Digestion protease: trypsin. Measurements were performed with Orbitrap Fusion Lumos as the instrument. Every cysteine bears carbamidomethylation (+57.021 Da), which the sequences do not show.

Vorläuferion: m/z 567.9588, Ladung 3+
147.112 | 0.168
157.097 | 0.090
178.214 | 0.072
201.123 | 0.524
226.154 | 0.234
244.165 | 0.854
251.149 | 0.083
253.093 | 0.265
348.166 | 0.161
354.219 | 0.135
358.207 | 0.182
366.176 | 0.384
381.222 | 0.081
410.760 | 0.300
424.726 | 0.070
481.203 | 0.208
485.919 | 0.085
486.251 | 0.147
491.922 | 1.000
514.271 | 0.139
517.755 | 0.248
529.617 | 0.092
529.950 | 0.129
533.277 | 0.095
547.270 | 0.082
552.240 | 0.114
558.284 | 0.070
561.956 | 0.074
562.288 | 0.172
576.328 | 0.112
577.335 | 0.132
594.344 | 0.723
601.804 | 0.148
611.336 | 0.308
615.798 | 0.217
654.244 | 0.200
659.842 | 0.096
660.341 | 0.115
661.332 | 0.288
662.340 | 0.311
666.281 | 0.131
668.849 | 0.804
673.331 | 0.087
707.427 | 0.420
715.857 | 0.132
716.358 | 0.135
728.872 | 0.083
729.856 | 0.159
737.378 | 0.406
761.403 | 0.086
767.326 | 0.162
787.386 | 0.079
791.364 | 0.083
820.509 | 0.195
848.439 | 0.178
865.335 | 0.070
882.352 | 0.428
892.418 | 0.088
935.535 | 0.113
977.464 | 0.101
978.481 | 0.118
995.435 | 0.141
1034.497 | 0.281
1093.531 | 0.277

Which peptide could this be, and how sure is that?
- DLHDANTDLIGRHPK (prob. 99%)

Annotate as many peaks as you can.
147.112 = y_1, 244.165 = y_2, 381.222 = y_3, 594.344 = y_5, 707.427 = y_6, 354.219 = y_6^2, 820.509 = y_7, 410.760 = y_7^2, 935.535 = y_8, 611.336 = y_11^2, 668.849 = y_12^2, 737.378 = y_13^2, 491.922 = y_13^3, 529.617 = y_14^3, 366.176 = b_3, 481.203 = b_4, 552.240 = b_5, 666.281 = b_6, 767.326 = b_7, 882.352 = b_8, 995.435 = b_9, 661.332 = b_12^2, 729.856 = b_13^2, 226.154 = y_2-18, 659.842 = y_12-18^2, 660.341 = y_12-17^2, 728.872 = y_13-17^2, 348.166 = b_3-18, 865.335 = b_8-17, 201.123 = a_2, 561.956 = precursor-18^3, 562.288 = precursor-17^3, 251.149 = internal LH, 253.093 = internal HD, 529.950 = y_14^3+i